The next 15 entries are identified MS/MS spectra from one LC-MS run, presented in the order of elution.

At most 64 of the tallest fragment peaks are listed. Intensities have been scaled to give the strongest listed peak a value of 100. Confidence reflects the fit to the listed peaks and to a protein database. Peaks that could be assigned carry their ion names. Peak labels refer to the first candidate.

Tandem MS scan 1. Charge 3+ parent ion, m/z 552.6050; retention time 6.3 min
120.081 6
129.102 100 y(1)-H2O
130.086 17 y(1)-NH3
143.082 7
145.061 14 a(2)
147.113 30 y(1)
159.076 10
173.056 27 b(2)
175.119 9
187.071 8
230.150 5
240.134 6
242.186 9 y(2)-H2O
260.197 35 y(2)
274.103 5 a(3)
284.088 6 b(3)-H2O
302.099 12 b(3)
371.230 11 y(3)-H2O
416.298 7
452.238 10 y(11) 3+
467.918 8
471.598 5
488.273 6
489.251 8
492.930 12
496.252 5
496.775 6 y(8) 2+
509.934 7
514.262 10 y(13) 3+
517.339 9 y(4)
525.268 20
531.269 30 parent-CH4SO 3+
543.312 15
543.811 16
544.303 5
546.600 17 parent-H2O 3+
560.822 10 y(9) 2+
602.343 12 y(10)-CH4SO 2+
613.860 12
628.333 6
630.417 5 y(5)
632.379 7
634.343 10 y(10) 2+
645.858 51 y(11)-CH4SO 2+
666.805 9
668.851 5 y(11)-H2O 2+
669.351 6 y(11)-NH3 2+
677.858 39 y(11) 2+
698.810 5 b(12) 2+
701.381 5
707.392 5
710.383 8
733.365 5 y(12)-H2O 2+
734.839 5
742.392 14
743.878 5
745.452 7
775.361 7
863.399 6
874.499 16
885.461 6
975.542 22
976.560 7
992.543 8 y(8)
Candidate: DGESM[Oxidation]KSM[Oxidation]QLKELK
Probability correct: 99%
Cleavages seen: 10 of 13; Neutral mass: 1654.793 Da

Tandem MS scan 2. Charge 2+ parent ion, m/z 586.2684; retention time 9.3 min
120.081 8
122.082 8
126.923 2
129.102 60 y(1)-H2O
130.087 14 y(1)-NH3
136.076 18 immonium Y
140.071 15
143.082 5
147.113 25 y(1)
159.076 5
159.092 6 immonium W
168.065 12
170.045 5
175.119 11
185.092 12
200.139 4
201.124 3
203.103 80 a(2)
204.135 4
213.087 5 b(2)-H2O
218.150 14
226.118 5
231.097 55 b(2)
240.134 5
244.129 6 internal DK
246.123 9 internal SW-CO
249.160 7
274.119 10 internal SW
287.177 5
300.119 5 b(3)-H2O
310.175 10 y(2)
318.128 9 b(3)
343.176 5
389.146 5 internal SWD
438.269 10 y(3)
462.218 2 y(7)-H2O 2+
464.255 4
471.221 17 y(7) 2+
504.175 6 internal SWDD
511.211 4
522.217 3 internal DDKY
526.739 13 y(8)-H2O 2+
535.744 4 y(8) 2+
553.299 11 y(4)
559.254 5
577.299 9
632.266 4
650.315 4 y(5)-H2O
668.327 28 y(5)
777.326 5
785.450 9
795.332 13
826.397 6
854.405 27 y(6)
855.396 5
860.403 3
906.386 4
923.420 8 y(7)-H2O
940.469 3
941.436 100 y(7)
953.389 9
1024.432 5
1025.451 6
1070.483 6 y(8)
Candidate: TESWDDKYK
Probability correct: 99%
Cleavages seen: 8 of 8; Neutral mass: 1170.522 Da

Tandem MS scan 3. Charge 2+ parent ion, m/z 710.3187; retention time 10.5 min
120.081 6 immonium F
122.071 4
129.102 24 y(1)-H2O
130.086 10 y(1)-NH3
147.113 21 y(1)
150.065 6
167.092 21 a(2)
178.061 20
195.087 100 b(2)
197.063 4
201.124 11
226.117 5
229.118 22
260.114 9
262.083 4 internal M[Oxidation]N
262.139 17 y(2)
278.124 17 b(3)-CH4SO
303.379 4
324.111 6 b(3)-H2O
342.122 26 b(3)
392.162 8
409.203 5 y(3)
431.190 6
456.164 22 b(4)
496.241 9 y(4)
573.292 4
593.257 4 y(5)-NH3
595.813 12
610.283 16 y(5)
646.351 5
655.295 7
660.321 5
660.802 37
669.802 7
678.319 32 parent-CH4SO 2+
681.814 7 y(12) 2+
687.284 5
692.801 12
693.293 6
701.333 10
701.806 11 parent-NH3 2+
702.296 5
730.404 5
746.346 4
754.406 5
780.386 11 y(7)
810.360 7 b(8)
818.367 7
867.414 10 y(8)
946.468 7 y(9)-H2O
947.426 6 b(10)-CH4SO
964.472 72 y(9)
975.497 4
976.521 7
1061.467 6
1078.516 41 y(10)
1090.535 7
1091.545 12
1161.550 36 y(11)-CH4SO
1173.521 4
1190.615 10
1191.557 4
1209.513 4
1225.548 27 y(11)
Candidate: GHM[Oxidation]NPSGINSFDK
Probability correct: 99%
Cleavages seen: 11 of 12; Neutral mass: 1418.623 Da

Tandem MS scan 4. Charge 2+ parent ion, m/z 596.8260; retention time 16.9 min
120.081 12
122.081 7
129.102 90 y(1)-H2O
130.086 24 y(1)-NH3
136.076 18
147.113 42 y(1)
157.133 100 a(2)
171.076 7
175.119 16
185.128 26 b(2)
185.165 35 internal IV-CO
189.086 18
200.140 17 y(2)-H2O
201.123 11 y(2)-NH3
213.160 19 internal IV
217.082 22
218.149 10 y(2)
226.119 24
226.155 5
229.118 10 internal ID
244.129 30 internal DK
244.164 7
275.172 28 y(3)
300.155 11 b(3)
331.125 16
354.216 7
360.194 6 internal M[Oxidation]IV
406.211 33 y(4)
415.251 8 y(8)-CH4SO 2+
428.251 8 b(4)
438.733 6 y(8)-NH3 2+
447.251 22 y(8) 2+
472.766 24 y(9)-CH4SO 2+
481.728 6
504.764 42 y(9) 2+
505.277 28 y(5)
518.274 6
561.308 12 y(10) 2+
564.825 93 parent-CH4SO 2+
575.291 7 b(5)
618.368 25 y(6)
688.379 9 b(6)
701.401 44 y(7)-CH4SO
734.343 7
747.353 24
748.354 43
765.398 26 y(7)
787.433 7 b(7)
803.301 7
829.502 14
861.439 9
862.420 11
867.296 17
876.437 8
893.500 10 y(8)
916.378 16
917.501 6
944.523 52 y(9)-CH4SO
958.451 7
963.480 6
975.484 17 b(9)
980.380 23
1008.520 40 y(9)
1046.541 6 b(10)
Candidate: AIDKM[Oxidation]IVMGAK
Probability correct: 99%
Cleavages seen: 10 of 10; Neutral mass: 1191.637 Da

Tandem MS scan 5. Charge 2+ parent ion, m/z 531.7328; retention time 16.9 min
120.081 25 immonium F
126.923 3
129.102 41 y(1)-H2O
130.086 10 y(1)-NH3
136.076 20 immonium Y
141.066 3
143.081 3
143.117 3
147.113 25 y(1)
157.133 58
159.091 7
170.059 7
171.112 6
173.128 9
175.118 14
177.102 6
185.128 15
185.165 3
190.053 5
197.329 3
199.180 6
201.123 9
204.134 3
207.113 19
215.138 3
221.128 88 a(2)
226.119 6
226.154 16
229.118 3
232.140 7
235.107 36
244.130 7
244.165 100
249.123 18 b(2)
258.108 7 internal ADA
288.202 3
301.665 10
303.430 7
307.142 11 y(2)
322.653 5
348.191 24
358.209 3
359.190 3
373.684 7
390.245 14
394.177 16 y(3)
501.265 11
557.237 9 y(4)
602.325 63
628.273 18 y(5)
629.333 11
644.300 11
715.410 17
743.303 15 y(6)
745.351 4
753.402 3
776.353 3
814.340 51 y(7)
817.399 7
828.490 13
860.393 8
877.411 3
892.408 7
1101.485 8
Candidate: TFADAYSC[Carbamidomethyl]K
Probability correct: 99%
Cleavages seen: 7 of 8; Neutral mass: 1061.451 Da

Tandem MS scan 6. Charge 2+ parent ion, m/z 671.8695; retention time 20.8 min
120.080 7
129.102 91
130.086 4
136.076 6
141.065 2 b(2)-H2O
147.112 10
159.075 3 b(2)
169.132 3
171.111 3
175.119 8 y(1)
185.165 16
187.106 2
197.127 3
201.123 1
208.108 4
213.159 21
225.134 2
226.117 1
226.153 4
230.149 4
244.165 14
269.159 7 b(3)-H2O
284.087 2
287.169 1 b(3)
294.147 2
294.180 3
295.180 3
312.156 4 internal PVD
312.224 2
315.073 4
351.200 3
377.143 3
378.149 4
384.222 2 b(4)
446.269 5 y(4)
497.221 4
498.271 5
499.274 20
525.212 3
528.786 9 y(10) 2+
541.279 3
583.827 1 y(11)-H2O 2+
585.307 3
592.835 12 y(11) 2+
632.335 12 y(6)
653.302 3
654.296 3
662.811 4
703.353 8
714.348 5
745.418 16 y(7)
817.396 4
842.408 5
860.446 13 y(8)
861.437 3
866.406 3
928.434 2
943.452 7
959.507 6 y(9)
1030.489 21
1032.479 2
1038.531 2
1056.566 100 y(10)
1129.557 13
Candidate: GTKPVDLGEGITR
Probability correct: 99%
Cleavages seen: 8 of 12; Neutral mass: 1341.724 Da

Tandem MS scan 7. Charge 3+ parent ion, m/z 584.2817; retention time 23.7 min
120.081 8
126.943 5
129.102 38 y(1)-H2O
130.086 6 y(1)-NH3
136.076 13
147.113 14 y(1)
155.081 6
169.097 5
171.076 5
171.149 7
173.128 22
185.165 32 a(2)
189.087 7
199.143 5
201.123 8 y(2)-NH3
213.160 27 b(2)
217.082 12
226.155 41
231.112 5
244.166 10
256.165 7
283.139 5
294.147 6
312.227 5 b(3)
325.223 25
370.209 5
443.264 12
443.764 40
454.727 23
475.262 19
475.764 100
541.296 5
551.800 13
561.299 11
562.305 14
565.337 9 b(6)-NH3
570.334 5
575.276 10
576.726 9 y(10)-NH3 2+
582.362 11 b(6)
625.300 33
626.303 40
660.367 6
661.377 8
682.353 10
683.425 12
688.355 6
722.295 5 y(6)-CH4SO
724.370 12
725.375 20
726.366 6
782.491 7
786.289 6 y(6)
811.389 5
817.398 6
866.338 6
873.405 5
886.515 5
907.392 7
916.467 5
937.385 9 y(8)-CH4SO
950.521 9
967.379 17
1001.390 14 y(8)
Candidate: VLVVGNPANTNC[Carbamidomethyl]M[Oxidation]M[Oxidation]AK
Probability correct: 90%
Cleavages seen: 6 of 15; Neutral mass: 1749.823 Da

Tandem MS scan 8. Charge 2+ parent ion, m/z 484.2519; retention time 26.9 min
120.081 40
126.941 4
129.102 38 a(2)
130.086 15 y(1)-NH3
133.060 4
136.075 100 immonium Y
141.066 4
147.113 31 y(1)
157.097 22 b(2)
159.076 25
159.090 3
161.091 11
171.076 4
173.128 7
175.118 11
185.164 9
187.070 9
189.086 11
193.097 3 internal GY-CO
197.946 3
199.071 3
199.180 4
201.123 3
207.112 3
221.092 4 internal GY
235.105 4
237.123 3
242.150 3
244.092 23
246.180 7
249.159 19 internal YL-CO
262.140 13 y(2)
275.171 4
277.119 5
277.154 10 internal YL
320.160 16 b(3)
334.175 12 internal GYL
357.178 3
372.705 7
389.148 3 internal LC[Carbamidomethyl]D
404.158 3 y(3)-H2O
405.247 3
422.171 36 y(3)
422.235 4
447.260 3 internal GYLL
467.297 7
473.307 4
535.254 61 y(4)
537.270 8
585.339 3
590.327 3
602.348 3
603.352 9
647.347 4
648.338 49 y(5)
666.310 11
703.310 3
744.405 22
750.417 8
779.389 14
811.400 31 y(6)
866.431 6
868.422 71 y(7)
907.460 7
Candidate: VGYLLC[Carbamidomethyl]DK
Probability correct: 99%
Cleavages seen: 7 of 7; Neutral mass: 966.489 Da
Looks chimeric with: DADQIYPGWKEK [z=3] - b(2) 187.070, y(4) 590.327, y(5) 647.347, y(6) 744.405, y(7) 907.460

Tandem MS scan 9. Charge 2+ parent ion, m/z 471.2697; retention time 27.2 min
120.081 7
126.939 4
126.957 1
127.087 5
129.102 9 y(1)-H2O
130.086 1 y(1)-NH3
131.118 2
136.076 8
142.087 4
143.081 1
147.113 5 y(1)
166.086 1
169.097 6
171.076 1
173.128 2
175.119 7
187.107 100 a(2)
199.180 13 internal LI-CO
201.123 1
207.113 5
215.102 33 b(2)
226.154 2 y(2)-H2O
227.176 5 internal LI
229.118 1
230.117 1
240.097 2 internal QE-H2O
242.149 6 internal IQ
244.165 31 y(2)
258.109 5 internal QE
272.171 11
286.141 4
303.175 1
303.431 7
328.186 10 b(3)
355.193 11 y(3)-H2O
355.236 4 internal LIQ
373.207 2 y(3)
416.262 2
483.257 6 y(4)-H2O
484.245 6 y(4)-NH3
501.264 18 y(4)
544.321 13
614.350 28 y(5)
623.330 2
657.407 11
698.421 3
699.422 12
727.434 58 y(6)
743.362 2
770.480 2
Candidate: DVLIQEPK
Probability correct: 99%
Cleavages seen: 6 of 7; Neutral mass: 940.525 Da

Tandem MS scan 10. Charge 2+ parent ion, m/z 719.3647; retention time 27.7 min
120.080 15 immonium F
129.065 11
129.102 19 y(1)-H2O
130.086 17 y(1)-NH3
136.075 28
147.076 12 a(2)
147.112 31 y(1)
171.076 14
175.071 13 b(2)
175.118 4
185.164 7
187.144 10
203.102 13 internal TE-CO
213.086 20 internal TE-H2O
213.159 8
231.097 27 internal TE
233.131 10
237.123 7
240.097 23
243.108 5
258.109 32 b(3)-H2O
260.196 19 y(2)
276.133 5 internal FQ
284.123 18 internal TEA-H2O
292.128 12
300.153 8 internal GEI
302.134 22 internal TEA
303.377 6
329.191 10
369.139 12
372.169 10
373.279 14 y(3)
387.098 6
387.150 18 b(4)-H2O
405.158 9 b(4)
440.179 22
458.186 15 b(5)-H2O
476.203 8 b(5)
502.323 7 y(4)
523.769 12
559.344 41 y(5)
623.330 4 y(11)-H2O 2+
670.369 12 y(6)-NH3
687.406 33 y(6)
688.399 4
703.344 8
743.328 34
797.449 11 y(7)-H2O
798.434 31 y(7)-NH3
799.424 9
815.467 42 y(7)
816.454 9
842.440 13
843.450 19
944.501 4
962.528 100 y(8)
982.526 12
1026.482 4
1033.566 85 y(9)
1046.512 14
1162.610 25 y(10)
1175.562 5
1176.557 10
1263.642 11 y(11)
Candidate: SSTEAFQQGEIIK
Probability correct: 99%
Cleavages seen: 11 of 12; Neutral mass: 1436.715 Da

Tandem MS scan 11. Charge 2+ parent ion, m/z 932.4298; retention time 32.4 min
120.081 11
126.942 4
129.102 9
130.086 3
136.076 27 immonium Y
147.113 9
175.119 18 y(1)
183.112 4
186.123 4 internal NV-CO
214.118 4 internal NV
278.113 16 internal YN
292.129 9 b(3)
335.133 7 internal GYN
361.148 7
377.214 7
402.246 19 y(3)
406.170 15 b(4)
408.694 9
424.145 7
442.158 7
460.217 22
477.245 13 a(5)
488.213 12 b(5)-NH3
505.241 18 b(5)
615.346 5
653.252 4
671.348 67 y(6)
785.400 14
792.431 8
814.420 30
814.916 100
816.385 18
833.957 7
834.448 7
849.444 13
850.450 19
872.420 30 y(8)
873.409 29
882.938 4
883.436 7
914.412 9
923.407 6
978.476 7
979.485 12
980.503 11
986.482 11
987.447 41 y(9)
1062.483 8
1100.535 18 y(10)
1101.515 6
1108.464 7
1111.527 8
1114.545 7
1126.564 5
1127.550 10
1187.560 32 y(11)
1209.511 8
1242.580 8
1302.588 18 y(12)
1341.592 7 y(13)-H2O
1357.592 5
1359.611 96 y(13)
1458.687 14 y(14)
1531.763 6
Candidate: AGYNVGDSLDSNPGDNIR
Probability correct: 99%
Cleavages seen: 11 of 17; Neutral mass: 1862.845 Da

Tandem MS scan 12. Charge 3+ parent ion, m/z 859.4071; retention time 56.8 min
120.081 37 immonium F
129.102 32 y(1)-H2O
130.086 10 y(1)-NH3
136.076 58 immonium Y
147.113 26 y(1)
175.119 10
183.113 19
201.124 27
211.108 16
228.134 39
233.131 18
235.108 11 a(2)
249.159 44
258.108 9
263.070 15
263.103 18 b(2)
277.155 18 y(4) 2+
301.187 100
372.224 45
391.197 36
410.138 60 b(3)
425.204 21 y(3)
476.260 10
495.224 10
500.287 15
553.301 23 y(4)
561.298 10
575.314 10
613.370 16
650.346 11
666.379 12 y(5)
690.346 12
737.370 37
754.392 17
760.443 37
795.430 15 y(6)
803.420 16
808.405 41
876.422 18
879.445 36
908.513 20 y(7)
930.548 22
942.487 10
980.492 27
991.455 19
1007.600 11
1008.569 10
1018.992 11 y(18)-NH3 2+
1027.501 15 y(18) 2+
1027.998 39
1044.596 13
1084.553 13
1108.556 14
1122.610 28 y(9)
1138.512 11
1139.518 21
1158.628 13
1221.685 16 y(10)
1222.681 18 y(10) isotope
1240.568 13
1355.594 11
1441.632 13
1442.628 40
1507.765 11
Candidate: FDM[Oxidation]IGDTNDTTQVDVLEIKYDK
Probability correct: 99%
Cleavages seen: 11 of 21; Neutral mass: 2575.199 Da

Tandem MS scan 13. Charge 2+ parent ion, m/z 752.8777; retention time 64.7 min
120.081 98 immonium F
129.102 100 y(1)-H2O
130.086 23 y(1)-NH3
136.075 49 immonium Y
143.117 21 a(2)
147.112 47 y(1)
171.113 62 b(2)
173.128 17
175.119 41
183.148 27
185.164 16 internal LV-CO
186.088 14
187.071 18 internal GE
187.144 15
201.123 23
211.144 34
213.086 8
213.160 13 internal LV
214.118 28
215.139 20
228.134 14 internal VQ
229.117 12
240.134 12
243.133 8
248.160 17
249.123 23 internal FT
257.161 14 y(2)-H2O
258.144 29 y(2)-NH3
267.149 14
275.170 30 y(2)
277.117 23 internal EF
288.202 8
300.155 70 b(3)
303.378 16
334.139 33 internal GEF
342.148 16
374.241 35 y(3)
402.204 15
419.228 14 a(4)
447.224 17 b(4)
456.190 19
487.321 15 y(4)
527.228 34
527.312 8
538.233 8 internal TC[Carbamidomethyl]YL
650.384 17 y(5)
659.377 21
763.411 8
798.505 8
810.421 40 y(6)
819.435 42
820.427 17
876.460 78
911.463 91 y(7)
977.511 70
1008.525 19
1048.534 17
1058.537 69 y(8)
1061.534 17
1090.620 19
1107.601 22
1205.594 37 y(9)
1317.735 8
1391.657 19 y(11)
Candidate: LGEFFTC[Carbamidomethyl]YLVQK
Probability correct: 99%
Cleavages seen: 11 of 11; Neutral mass: 1503.741 Da

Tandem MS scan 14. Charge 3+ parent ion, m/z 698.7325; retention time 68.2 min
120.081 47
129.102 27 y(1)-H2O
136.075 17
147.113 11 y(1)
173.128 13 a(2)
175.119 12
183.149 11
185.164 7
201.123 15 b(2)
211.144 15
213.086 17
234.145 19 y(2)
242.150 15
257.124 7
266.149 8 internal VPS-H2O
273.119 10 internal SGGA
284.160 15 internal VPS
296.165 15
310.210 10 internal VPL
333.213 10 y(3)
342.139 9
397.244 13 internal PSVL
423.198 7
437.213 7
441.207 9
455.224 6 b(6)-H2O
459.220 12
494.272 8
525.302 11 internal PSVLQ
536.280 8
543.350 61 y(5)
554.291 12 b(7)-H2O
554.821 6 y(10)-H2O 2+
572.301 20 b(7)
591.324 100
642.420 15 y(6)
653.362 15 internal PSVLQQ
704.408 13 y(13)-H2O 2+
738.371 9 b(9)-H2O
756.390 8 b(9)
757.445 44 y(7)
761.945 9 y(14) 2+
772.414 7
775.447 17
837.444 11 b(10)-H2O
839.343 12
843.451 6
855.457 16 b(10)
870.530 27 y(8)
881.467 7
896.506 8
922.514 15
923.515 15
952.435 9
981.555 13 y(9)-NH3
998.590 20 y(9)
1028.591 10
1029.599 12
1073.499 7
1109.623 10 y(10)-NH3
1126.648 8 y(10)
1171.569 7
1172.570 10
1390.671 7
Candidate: LSSGGAVPSVLQQIDVPLVSK
Probability correct: 99%
Cleavages seen: 13 of 20; Neutral mass: 2093.176 Da

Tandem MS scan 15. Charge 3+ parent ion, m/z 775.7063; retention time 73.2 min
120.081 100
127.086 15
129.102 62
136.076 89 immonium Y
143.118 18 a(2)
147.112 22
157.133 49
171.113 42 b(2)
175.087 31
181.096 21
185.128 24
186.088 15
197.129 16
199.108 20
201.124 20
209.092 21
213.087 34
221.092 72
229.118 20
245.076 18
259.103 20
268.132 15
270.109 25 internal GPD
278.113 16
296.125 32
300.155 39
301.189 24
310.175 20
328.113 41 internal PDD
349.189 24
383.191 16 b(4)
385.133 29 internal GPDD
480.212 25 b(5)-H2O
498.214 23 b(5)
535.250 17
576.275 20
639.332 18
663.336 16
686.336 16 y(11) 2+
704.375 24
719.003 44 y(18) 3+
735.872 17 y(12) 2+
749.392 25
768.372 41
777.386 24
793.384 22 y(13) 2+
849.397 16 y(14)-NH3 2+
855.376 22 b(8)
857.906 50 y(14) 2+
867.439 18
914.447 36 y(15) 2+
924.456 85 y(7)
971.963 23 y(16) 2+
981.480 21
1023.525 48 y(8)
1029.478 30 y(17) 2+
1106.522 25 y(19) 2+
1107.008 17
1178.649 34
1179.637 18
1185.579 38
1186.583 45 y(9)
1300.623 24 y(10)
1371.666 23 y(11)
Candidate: LGPDDIEDVANYVYNKADKW
Probability correct: 99%
Cleavages seen: 13 of 19; Neutral mass: 2324.097 Da
Looks chimeric with: LGEIVTTIPTIGFNVETVEYK [z=3] - y(1) 147.112, b(3) 300.155, y(2) 310.175, y(5) 639.332, y(6) 768.372, y(7) 867.439, y(8) 981.480, y(10) 1185.579

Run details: Protease: trypsin. Fragmentation | HCD.